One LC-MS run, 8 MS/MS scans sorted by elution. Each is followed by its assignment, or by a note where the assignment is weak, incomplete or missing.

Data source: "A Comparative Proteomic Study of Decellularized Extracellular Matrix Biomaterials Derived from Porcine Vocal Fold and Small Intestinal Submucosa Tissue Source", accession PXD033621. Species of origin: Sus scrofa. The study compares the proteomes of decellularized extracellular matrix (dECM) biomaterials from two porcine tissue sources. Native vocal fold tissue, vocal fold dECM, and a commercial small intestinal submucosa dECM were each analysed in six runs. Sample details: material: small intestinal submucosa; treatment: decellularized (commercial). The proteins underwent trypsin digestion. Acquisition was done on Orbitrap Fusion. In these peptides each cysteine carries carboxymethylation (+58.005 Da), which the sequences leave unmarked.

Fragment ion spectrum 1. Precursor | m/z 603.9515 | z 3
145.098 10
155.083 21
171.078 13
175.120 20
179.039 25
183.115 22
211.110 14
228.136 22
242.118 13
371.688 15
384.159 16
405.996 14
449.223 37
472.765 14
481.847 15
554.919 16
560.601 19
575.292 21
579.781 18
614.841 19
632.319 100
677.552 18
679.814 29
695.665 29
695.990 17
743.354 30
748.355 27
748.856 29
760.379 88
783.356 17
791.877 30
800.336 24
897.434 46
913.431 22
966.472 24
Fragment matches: 175.12: y1, 211.11: b2-NH3, 228.14: b2, 371.69: y7-H2O²⁺, 449.22: y8²⁺, 575.29: y5, 632.32: y6, 679.81: y12²⁺, 743.35: y7-NH3, 748.36: y13²⁺, 748.86: y13²⁺ isotope, 760.38: y7, 783.36: y14-NH3²⁺, 791.88: y14²⁺, 800.34: b7, 897.43: y8, 913.43: b8
Top hit: LNSHM(+31.99)NALHQGSQANR
Estimated probability: 85%
Other possibilities: none close

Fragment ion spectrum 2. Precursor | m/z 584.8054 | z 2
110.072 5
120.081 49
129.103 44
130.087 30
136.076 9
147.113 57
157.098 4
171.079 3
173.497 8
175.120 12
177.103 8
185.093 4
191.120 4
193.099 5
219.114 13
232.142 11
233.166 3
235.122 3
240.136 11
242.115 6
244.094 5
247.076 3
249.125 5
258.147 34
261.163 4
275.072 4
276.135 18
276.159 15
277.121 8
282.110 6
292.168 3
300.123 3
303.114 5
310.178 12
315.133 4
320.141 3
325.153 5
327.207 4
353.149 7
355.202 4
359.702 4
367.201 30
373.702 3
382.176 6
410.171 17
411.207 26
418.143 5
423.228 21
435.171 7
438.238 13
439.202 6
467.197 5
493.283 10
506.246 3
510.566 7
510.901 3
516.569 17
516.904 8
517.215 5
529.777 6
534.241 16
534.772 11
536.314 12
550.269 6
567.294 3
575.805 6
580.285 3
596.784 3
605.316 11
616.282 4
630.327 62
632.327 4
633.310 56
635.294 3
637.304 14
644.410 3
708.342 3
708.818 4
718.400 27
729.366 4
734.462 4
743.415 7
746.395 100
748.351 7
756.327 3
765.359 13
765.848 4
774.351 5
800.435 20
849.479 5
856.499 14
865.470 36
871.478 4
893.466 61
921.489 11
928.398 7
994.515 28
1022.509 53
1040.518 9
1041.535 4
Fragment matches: 120.08: F immonium, 129.10: y1-H2O, 130.09: y1-NH3, 147.11: y1, 233.17: int(LF-CO), 249.13: int(FE-CO), 258.15: y2-H2O, 261.16: int(LF), 276.16: y2, 277.12: int(FE), 303.11: b2-NH3, 320.14: b2, 373.70: b6²⁺, 418.14: b3-NH3, 423.23: y3, 435.17: b3, 506.25: a4, 517.22: b4-NH3, 534.24: b4, 536.31: y4, 575.81: prec-H2O²⁺, 605.32: a5, 616.28: b5-NH3, 633.31: b5, 718.40: a6, 729.37: b6-NH3, 746.40: b6, 849.48: y7, 865.47: a7, 893.47: b7, 994.52: a8, 1022.51: b8
Top hit: M(+31.99)RDVVLFEK
Estimated probability: 80%
Other possibilities: none close

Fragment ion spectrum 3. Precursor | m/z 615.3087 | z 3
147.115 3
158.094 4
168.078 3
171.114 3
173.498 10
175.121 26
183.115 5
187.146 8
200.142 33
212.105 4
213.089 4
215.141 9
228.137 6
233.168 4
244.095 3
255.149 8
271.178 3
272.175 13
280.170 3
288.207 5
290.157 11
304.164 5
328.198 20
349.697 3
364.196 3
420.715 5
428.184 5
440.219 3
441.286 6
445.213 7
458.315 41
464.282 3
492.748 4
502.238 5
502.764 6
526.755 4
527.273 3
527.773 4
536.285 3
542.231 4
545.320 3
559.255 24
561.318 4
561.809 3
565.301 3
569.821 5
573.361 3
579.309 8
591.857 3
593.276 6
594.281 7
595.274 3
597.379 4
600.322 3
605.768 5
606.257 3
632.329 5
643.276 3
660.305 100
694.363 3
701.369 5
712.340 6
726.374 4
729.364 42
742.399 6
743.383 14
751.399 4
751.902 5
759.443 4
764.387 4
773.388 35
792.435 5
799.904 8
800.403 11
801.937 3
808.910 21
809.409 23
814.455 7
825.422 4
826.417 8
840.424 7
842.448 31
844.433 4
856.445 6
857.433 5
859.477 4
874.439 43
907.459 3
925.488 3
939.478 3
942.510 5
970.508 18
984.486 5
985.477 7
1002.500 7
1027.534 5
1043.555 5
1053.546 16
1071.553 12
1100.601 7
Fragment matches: 147.12: y1, 290.16: b5²⁺, 420.72: b7²⁺, 464.28: b4, 502.76: y9²⁺, 526.76: b9²⁺, 565.30: y5, 579.31: b5, 726.37: b6, 792.44: y7, 840.42: b7, 844.43: y15²⁺, 907.46: y8
Top hit: RLGHDFNPDVQAAFQ(+0.98)K
Estimated probability: 45%
Other possibilities: RLGHDFNPDVQ(+0.98)AAFQK (5%)
These differ only in where the modification sits.

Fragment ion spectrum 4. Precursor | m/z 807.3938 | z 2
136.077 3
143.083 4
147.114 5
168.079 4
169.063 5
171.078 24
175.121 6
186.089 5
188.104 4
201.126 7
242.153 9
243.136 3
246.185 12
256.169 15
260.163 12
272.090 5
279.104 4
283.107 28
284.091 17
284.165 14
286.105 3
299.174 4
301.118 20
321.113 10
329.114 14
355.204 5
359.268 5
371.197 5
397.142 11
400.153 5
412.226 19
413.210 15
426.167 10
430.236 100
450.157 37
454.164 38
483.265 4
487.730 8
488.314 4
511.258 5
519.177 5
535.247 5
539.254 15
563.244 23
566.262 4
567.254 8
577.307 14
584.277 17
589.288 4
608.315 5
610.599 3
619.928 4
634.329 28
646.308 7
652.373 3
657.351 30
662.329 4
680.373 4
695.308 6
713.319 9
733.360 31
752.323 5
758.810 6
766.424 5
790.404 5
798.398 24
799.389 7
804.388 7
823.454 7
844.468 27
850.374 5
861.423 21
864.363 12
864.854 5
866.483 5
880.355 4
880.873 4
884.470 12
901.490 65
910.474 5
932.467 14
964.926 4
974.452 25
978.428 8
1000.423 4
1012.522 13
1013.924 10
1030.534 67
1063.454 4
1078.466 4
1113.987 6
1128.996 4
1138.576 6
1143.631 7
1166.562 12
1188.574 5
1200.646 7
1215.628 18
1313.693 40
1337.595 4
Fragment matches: 143.08: int(P(+15.99)G-CO), 147.11: y1, 168.08: b2-H2O, 169.06: b2-NH3, 171.08: int(P(+15.99)G), 186.09: b2, 242.15: y2-H2O, 243.14: y2-NH3, 260.16: y2, 283.11: b3-H2O, 284.09: b3-NH3, 284.17: int(P(+15.99)GI), 286.11: int(GDP(+15.99)), 299.17: y3-H2O, 301.12: b3, 397.14: b4-NH3, 412.23: y4-H2O, 413.21: y4-NH3, 430.24: y4, 454.16: b5-NH3, 566.26: b6-H2O, 567.25: b6-NH3, 577.31: y5, 584.28: b6, 634.33: y6, 657.35: y13²⁺, 695.31: b7-H2O, 713.32: b7, 752.32: b8-H2O, 798.40: prec-H2O²⁺, 844.47: y8, 850.37: b9-NH3, 884.47: y9-NH3, 901.49: y9, 1012.52: y10-H2O, 1030.53: y10, 1143.63: y11, 1166.56: b12-H2O, 1200.65: y12, 1313.69: y13
Top hit: QGDP(+15.99)GIEGPIGFP(+15.99)GP(+15.99)K
Estimated probability: 75%
Other possibilities: none close

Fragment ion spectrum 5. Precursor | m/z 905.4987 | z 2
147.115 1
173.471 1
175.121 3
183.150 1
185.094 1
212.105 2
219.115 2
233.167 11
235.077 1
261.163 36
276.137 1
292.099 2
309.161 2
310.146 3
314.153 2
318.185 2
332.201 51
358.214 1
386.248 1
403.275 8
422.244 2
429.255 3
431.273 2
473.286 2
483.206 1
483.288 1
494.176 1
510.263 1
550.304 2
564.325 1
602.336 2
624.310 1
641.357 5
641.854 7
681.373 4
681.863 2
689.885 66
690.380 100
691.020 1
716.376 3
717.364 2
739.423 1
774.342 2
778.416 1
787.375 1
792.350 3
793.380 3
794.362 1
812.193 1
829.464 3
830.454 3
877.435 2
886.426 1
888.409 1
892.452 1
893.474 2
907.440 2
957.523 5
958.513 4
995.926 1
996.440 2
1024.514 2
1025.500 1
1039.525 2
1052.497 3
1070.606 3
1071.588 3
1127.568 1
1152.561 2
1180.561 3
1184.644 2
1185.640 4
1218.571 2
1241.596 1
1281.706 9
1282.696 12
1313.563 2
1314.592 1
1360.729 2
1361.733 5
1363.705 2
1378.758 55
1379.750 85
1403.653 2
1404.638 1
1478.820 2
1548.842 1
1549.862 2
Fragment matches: 175.12: y1, 212.11: int(PN), 219.12: int(FA), 233.17: a2, 261.16: b2, 309.16: int(PPN), 318.19: int(FAV), 332.20: b3, 403.28: a4, 422.24: int(PPNL), 431.27: b4, 473.29: y4, 550.30: int(PPNLQ), 602.34: y5, 641.85: y11²⁺, 681.37: y12-H2O²⁺, 681.86: y12-NH3²⁺, 690.38: y12²⁺, 717.36: y6, 739.42: b7, 830.45: y7, 958.51: y8, 1071.59: y9, 1185.64: y10, 1282.70: y11, 1361.73: y12-H2O, 1379.75: y12, 1478.82: y13, 1549.86: y14
Top hit: LFAVPPNLQLN(+0.98)EQGLR
Estimated probability: 50%
Other possibilities: LFAVPPN(+0.98)LQLNEQGLR (40%); LFAVPPNLQ(+0.98)LNEQGLR (10%)
These differ only in where the modification sits.

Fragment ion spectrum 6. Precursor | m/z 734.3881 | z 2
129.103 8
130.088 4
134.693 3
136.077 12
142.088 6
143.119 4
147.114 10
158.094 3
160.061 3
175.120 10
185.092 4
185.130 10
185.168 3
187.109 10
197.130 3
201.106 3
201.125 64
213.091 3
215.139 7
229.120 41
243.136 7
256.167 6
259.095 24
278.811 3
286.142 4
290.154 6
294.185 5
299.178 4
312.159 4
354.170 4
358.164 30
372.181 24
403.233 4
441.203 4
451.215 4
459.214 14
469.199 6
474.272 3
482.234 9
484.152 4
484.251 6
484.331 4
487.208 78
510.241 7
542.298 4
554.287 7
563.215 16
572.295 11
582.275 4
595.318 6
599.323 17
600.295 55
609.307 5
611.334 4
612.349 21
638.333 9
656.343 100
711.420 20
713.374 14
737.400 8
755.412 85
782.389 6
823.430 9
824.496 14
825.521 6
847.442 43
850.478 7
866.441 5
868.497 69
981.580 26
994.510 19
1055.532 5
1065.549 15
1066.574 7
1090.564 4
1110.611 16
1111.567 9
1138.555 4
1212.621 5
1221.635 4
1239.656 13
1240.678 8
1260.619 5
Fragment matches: 158.09: y1-NH3, 175.12: y1, 185.13: b2, 256.17: b3, 403.23: b4, 474.27: b5, 484.33: y4-CH4SO, 847.44: y7, 994.51: y8, 1065.55: y9, 1212.62: y10
Top hit: LAAFAFP(+15.99)GEM(+15.99)LLR
Estimated probability: 35%
Other possibilities: none close

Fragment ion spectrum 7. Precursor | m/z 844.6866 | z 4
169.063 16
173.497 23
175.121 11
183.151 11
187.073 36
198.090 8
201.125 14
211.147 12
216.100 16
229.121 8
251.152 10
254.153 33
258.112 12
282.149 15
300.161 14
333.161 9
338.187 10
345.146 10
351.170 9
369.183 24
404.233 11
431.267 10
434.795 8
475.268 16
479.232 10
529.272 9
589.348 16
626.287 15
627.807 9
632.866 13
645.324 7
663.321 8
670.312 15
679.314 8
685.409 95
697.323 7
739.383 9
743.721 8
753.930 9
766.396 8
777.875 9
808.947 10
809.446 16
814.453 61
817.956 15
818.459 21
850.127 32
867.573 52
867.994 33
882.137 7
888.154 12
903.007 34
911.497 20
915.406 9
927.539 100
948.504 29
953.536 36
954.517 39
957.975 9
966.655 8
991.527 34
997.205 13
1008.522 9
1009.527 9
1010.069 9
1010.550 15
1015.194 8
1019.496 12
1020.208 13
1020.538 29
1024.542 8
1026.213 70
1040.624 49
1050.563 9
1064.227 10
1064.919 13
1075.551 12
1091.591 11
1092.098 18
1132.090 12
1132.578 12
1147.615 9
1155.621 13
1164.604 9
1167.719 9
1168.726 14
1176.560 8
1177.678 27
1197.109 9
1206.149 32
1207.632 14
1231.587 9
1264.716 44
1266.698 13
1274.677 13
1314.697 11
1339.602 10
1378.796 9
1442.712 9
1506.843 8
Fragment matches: 169.06: b2-H2O, 175.12: y1, 183.15: int(PL-CO), 187.07: b2, 198.09: int(SQ-H2O), 201.13: int(IS), 211.15: int(PL), 216.10: int(SQ), 251.15: int(LH), 258.11: int(QE), 282.15: b3-H2O, 300.16: b3, 338.19: int(ISH), 345.15: int(SQE), 369.18: b4-H2O, 404.23: y4, 475.27: y5, 589.35: y11²⁺, 626.29: b6-H2O, 632.87: y12²⁺, 670.31: b12-H2O²⁺, 679.31: b12²⁺, 685.41: y7, 697.32: b7-H2O, 753.93: y14²⁺, 777.88: b14-NH3²⁺, 808.95: y15-H2O²⁺, 809.45: y15-NH3²⁺, 814.45: y8, 817.96: y15²⁺, 818.46: y15²⁺ isotope, 850.13: y23³⁺, 903.01: y17²⁺, 911.50: y25³⁺, 927.54: y9, 953.54: y18²⁺, 954.52: y26³⁺, 991.53: b27³⁺, 997.21: y27³⁺, 1010.07: y19²⁺, 1020.54: b28³⁺, 1026.21: y28³⁺, 1040.62: y10, 1091.59: y20²⁺, 1092.10: y20²⁺ isotope, 1155.62: y21²⁺, 1176.56: b11-H2O, 1177.68: y11, 1206.15: y22²⁺, 1264.72: y12, 1274.68: y23²⁺, 1339.60: b12-H2O, 1506.84: y14
Top hit: EGISQEALHTQM(+31.99)LTAVQEISHLIEPLASAAR
Estimated probability: 90%
Other possibilities: none close

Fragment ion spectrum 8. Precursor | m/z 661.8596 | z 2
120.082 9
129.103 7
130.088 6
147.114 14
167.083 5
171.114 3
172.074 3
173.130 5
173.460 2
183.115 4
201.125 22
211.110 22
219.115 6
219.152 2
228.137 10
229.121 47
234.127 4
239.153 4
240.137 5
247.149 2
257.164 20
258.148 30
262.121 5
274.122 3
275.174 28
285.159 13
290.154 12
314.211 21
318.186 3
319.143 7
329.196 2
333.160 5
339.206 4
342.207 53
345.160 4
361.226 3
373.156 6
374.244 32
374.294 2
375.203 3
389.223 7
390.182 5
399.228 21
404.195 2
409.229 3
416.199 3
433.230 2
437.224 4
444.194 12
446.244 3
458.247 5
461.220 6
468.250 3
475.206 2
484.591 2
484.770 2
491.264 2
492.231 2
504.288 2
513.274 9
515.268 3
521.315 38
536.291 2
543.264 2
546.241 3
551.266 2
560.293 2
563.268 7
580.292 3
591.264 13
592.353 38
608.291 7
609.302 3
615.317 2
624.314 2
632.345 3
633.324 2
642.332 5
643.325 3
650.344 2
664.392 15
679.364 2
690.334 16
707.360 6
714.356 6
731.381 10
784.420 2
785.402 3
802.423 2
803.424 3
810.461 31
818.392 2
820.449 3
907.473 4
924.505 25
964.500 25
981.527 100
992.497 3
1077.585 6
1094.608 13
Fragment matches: 120.08: F immonium, 129.10: y1-H2O, 130.09: y1-NH3, 147.11: y1, 171.11: int(LG), 172.07: int(GN), 201.13: a2, 211.11: b2-H2O, 219.12: int(FA), 219.15: int(FV-CO), 228.14: int(VQ), 229.12: b2, 234.13: int(NF-CO), 247.15: int(FV), 257.16: y2-H2O, 258.15: y2-NH3, 262.12: int(NF), 275.17: y2, 285.16: int(LGN), 290.15: int(FAA), 314.21: a3, 318.19: int(AFV), 319.14: int(GNF), 333.16: int(NFA), 342.21: b3, 374.24: y3, 389.22: int(AAFV), 390.18: int(GNFA), 399.23: b4, 404.20: int(NFAA), 437.22: int(FAAF), 446.24: int(AFVQ), 491.26: y9²⁺, 504.29: y4-NH3, 513.27: b5, 521.32: y4, 592.35: y5, 642.33: b6-H2O, 714.36: b7-NH3, 731.38: b7, 802.42: b8, 810.46: y7, 907.47: y8-NH3, 924.51: y8, 964.50: y9-NH3, 981.53: y9, 1077.59: y10-NH3, 1094.61: y10
Top hit: (+27.99)-TVLGNFAAFVQK
Estimated probability: 90%
Other possibilities: none close